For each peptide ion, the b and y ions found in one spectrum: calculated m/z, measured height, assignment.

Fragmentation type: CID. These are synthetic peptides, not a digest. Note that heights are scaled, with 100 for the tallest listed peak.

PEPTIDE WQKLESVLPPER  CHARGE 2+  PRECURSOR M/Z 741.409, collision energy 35
304.162[1] <y2>
315.145[9] <b2>
399.229[1] <y7 2+>
401.214[3] <y3>
436.237[1] <b7 2+>
443.240[3] <b3>
498.267[100] <y4>
520.293[1] <y9 2+>
541.306[1] <b9 2+>
556.324[13] <b4>
584.340[30] <y10 2+>
611.351[24] <y5>
648.370[6] <y11 2+>
685.367[11] <b5>
710.420[8] <y6>
772.399[1] <b6>
797.452[21] <y7>
871.467[10] <b7>
926.494[27] <y8>
984.551[54] <b8>
1039.578[28] <y9>
1081.604[2] <b9>
1167.673[19] <y10>
1178.657[1] <b10>
1295.732[1] <y11>
1307.699[3] <b11>

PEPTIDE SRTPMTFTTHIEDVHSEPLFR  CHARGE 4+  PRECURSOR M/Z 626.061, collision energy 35
175.119[1] <y1>
218.139[1] <y3 2+>
244.140[1] <b2>
287.144[1] <b5 2+>
322.187[1] <y2>
331.187[1] <y5 2+>
345.188[1] <b3>
367.189[1] <y9 3+>
387.522[1] <b10 3+>
410.203[1] <y10 3+>
425.217[1] <b11 3+>
435.271[2] <y3>
442.241[1] <b4>
443.233[10] <y7 2+>
447.898[1] <y11 3+>
461.726[2] <b8 2+>
468.231[1] <b12 3+>
492.767[65] <y8 2+>
506.573[1] <b13 3+>
512.250[1] <b9 2+>
527.267[2] <y13 3+>
532.324[15] <y4>
539.596[6] <b14 3+>
560.950[3] <y14 3+>
573.281[4] <b5>
580.779[9] <b10 2+>
585.282[2] <b15 3+>
614.293[14] <b16 3+>
637.322[7] <b11 2+>
657.307[5] <b17 3+>
661.367[5] <y5>
671.344[10] <y11 2+>
674.329[3] <b6>
687.335[2] <y17 3+>
689.658[1] <b18 3+>
701.843[3] <b12 2+>
719.686[1] <y18 3+>
727.353[3] <b19 3+>
739.873[10] <y12 2+>
748.399[25] <y6>
759.356[100] <b13 2+>
776.376[3] <b20 3+>
790.397[4] <y13 2+>
805.402[10] <y20 3+>
808.891[12] <b14 2+>
821.397[4] <b7>
840.921[4] <y14 2+>
877.420[2] <b15 2+>
885.458[1] <y7>
914.455[2] <y15 2+>
920.936[1] <b16 2+>
922.445[1] <b8>
964.979[1] <y16 2+>
984.526[1] <y8>
985.457[1] <b17 2+>
1023.493[3] <b9>
1030.499[1] <y17 2+>
1090.526[1] <b19 2+>
1129.549[1] <y19 2+>
1160.552[1] <b10>
1164.060[1] <b20 2+>
1228.596[1] <y10>
1341.680[1] <y11>
1616.774[1] <b14>

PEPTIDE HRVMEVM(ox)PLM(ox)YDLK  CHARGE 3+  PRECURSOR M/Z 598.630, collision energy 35
188.116[1] <y3 2+>
197.121[2] <b3 2+>
260.197[20] <y2>
262.642[2] <b4 2+>
294.167[4] <b2>
327.163[8] <b5 2+>
343.165[2] <y5 2+>
375.224[2] <y3>
376.697[18] <b6 2+>
393.236[2] <b3>
399.707[2] <y6 2+>
448.233[32] <y7 2+>
450.215[100] <b7 2+>
498.741[7] <b8 2+>
521.751[15] <y8 2+>
524.276[9] <b4>
538.287[9] <y4>
555.283[17] <b9 2+>
571.285[28] <y9 2+>
628.801[9] <b10 2+>
653.319[13] <b5>
685.323[9] <y5>
701.327[3] <y11 2+>
710.333[3] <b11 2+>
752.387[23] <b6>
767.846[31] <b12 2+>
798.407[5] <y6>
824.388[13] <b13 2+>
828.912[3] <y13 2+>
895.459[94] <y7>
899.423[16] <b7>
996.475[1] <b8>
1042.495[5] <y8>
1109.559[1] <b9>
1141.563[1] <y9>
1270.606[1] <y10>

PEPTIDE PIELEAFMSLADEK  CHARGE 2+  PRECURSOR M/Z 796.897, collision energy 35
276.155[11] <y2>
340.187[25] <b3>
391.182[21] <y3>
397.192[2] <y7 2+>
453.271[23] <b4>
462.219[23] <y4>
506.244[3] <y9 2+>
575.304[27] <y5>
582.313[36] <b5>
627.308[6] <y11 2+>
653.350[40] <b6>
662.336[100] <y6>
691.829[13] <y12 2+>
748.371[18] <y13 2+>
800.419[6] <b7>
931.459[33] <b8>
940.444[65] <y8>
1011.482[78] <y9>
1018.491[14] <b9>
1131.575[14] <b10>
1140.524[51] <y10>
1202.613[19] <b11>
1253.608[39] <y11>
1317.640[18] <b12>
1382.651[52] <y12>
1446.682[9] <b13>
1495.735[3] <y13>

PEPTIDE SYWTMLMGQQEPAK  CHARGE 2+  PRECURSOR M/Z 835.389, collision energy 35
251.103[1] <b2>
315.203[31] <y3>
437.182[3] <b3>
444.245[21] <y4>
501.258[1] <y9 2+>
538.230[6] <b4>
566.778[1] <y10 2+>
572.304[18] <y5>
617.302[2] <y11 2+>
669.270[9] <b5>
700.362[18] <y6>
710.342[22] <y12 2+>
757.384[100] <y7>
782.354[35] <b6>
888.424[55] <y8>
913.395[42] <b7>
970.416[13] <b8>
1001.508[39] <y9>
1098.475[17] <b9>
1132.549[15] <y10>
1226.533[32] <b10>
1233.597[13] <y11>
1355.576[54] <b11>
1419.676[2] <y12>
1452.629[1] <b12>
1523.666[11] <b13>

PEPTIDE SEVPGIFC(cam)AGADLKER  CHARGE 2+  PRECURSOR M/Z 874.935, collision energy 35
304.162[1] <y2>
316.150[1] <b3>
413.203[1] <b4>
430.235[1] <y8 2+>
432.257[2] <y3>
470.225[1] <b5>
545.341[14] <y4>
583.309[6] <b6>
583.785[6] <y10 2+>
660.367[4] <y5>
717.364[100] <y13 2+>
723.358[1] <b14 2+>
730.377[3] <b7>
731.405[3] <y6>
766.898[36] <y14 2+>
788.426[11] <y7>
831.419[2] <y15 2+>
859.463[7] <y8>
890.408[4] <b8>
961.445[3] <b9>
1018.466[1] <b10>
1019.494[14] <y9>
1089.503[1] <b11>
1166.562[27] <y10>
1204.530[5] <b12>
1279.646[1] <y11>
1317.614[1] <b13>
1336.668[3] <y12>
1433.721[15] <y13>
1445.709[1] <b14>
1532.789[1] <y14>
1574.752[2] <b15>

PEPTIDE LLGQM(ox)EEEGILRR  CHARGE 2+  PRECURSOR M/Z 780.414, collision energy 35
227.175[3] <b2>
284.197[1] <b3>
331.220[3] <y2>
372.230[3] <y6 2+>
412.255[5] <b4>
436.751[5] <y7 2+>
444.304[4] <y3>
501.272[6] <y8 2+>
557.388[5] <y4>
559.291[3] <b5>
574.790[5] <y9 2+>
614.410[100] <y5>
638.819[3] <y10 2+>
667.330[52] <y11 2+>
688.333[18] <b6>
693.358[2] <b12 2+>
723.872[14] <y12 2+>
743.452[75] <y6>
817.376[22] <b7>
872.495[45] <y7>
946.419[26] <b8>
1001.537[6] <y8>
1003.440[3] <b9>
1116.524[6] <b10>
1148.573[1] <y9>
1229.608[2] <b11>
1333.653[1] <y11>
1385.709[20] <b12>

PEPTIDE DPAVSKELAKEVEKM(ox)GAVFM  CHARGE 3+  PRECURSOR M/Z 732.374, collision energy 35
213.087[1] <b2>
284.124[11] <b3>
297.127[20] <y2>
364.185[1] <b7 2+>
383.193[7] <b4>
396.195[2] <y3>
400.196[1] <y7 2+>
456.245[2] <b9 2+>
467.232[1] <y4>
470.225[5] <b5>
514.251[1] <y9 2+>
520.293[3] <b10 2+>
524.254[1] <y5>
578.772[2] <y10 2+>
584.814[8] <b11 2+>
598.320[2] <b6>
634.348[15] <b12 2+>
642.820[7] <y11 2+>
671.289[4] <y6>
678.339[4] <y12 2+>
698.870[7] <b13 2+>
727.362[1] <b7>
762.917[5] <b14 2+>
799.384[12] <y7>
799.402[12] <y14 2+>
836.435[8] <b15 2+>
840.446[5] <b8>
863.449[6] <y15 2+>
864.945[4] <b16 2+>
900.464[20] <b17 2+>
906.965[34] <y16 2+>
911.483[11] <b9>
928.427[12] <y8>
949.998[100] <b18 2+>
956.500[17] <y17 2+>
992.018[11] <y18 2+>
1023.532[27] <b19 2+>
1027.495[8] <y9>
1039.578[3] <b10>
1040.544[2] <y19 2+>
1156.538[5] <y10>
1168.621[1] <b11>
1267.689[1] <b12>
1284.633[1] <y11>
1355.670[1] <y12>
1396.732[1] <b13>
1468.754[1] <y13>
1898.989[1] <b18>

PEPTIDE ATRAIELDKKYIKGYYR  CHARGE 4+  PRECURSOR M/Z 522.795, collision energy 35
165.100[1] <b3 2+>
173.092[1] <b2>
175.119[3] <y1>
229.459[1] <y5 3+>
251.126[1] <y3 2+>
257.161[1] <b5 2+>
267.154[1] <y6 3+>
279.637[1] <y4 2+>
321.508[3] <y7 3+>
321.682[3] <b6 2+>
329.193[2] <b3>
338.182[7] <y2>
343.685[7] <y5 2+>
364.206[3] <y8 3+>
376.224[1] <b10 3+>
378.224[1] <b7 2+>
400.227[5] <y6 2+>
400.230[5] <b4>
430.579[1] <b11 3+>
435.738[1] <b8 2+>
468.273[2] <b12 3+>
481.758[13] <y7 2+>
482.942[74] <y11 3+>
499.785[4] <b9 2+>
501.246[11] <y3>
513.314[19] <b5>
529.979[3] <b14 3+>
545.806[19] <y8 2+>
558.267[100] <y4>
563.833[7] <b10 2+>
584.333[4] <b15 3+>
587.330[3] <y14 3+>
609.853[13] <y9 2+>
638.688[3] <b16 3+>
639.363[4] <y15 3+>
642.357[49] <b6>
645.364[11] <b11 2+>
667.367[18] <y10 2+>
673.046[5] <y16 3+>
686.362[15] <y5>
701.906[40] <b12 2+>
723.909[20] <y11 2+>
755.441[8] <b7>
765.954[3] <b13 2+>
788.430[8] <y12 2+>
794.464[1] <b14 2+>
799.446[5] <y6>
870.468[31] <b8>
880.491[1] <y14 2+>
957.528[1] <b16 2+>
962.509[5] <y7>
998.563[3] <b9>
1090.604[1] <y8>
1126.658[1] <b10>
1218.699[1] <y9>
1289.721[1] <b11>
1333.726[1] <y10>
1402.805[1] <b12>

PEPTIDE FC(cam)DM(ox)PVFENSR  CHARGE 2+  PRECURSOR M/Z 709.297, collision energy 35
262.151[3] <y2>
308.106[13] <b2>
376.190[11] <y6 2+>
376.194[11] <y3>
423.133[20] <b3>
424.717[1] <y7 2+>
498.234[3] <y8 2+>
505.237[26] <y4>
555.748[1] <y9 2+>
570.169[41] <b4>
635.763[11] <y10 2+>
652.305[50] <y5>
667.221[2] <b5>
751.373[4] <y6>
766.290[23] <b6>
848.426[100] <y7>
913.358[12] <b7>
995.461[14] <y8>
1042.401[6] <b8>
1110.488[47] <y9>
1156.444[2] <b9>
1243.476[1] <b10>
1270.519[1] <y10>

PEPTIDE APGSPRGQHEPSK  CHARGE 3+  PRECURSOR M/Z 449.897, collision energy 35
147.113[4] <y1>
166.102[1] <y3 2+>
169.097[5] <b2>
226.119[3] <b3>
234.145[2] <y2>
283.656[1] <b6 2+>
299.153[1] <y5 2+>
312.167[1] <b7 2+>
313.151[4] <b4>
331.198[10] <y3>
363.182[3] <y6 2+>
376.196[3] <b8 2+>
391.693[1] <y7 2+>
410.203[3] <b5>
444.725[4] <b9 2+>
460.240[3] <y4>
469.744[1] <y8 2+>
509.247[8] <b10 2+>
518.270[22] <y9 2+>
557.773[5] <b11 2+>
561.786[13] <y10 2+>
590.297[100] <y11 2+>
597.299[3] <y5>
601.289[12] <b12 2+>
623.326[3] <b7>
638.823[36] <y12 2+>
725.358[1] <y6>
751.385[1] <b8>
782.379[1] <y7>
1017.486[1] <b10>
1276.639[1] <y12>

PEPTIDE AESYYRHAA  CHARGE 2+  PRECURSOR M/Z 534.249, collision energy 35
161.092[2] <y2>
201.087[14] <b2>
288.119[6] <b3>
298.151[5] <y3>
309.161[1] <y5 2+>
385.677[1] <b6 2+>
390.693[7] <y6 2+>
434.209[100] <y7 2+>
451.182[1] <b4>
454.206[44] <b7 2+>
454.252[44] <y4>
489.725[79] <b8 2+>
498.730[39] <y8 2+>
614.246[1] <b5>
617.315[29] <y5>
770.347[8] <b6>
780.379[14] <y6>
867.411[40] <y7>
907.406[13] <b7>
978.443[1] <b8>
996.453[1] <y8>

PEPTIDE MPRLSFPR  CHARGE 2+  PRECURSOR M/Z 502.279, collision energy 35
175.119[24] <y1>
229.101[24] <b2>
249.646[1] <b4 2+>
253.640[1] <y4 2+>
272.172[20] <y2>
293.163[1] <b5 2+>
310.182[5] <y5 2+>
366.697[1] <b6 2+>
385.202[20] <b3>
388.232[70] <y6 2+>
415.223[4] <b7 2+>
419.240[16] <y3>
436.759[41] <y7 2+>
498.286[1] <b4>
506.272[21] <y4>
585.318[12] <b5>
619.356[82] <y5>
732.386[100] <b6>
775.457[51] <y6>
829.439[30] <b7>
872.510[2] <y7>

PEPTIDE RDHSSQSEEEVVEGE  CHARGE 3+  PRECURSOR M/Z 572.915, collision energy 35
205.082[10] <y2>
205.101[10] <b3 2+>
248.617[1] <b4 2+>
272.135[1] <b2>
292.133[1] <b5 2+>
334.124[15] <y3>
356.162[1] <b6 2+>
399.678[1] <b7 2+>
409.194[1] <b3>
433.193[12] <y4>
464.199[2] <b8 2+>
496.226[1] <b4>
528.721[4] <b9 2+>
532.261[2] <y5>
583.258[1] <b5>
593.242[7] <b10 2+>
642.776[64] <b11 2+>
661.304[1] <y6>
692.310[84] <b12 2+>
711.317[1] <b6>
723.305[1] <y13 2+>
756.832[100] <b13 2+>
780.818[1] <y14 2+>
785.342[35] <b14 2+>
790.346[1] <y7>
798.349[1] <b7>
919.389[1] <y8>
927.391[1] <b8>
1006.421[1] <y9>
1056.434[1] <b9>
1134.480[1] <y10>
1185.477[1] <b10>
1284.545[1] <b11>